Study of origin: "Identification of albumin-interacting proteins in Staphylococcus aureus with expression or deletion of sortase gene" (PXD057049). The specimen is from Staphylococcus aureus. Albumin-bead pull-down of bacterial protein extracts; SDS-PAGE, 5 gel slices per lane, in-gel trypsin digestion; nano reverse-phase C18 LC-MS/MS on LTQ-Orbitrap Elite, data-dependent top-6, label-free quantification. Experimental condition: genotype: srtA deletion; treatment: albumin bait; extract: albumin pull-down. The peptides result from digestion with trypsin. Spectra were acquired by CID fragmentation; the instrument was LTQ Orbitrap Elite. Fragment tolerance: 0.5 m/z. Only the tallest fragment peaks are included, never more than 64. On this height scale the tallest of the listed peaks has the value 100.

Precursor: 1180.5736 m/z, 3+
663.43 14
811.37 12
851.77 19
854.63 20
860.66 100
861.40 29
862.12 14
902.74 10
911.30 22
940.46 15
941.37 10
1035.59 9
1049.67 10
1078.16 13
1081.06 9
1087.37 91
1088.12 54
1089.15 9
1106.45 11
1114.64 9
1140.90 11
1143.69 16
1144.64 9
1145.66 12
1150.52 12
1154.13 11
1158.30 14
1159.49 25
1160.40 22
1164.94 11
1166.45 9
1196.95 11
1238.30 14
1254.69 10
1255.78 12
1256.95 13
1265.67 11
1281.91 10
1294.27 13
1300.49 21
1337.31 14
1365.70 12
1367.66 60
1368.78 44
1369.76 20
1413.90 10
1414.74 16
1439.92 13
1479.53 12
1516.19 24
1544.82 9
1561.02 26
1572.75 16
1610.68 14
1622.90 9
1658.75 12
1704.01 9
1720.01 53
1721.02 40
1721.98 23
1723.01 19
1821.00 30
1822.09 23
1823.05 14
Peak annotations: no ion series assigned
Assignment: unidentified
Observed mass: 3538.699 Da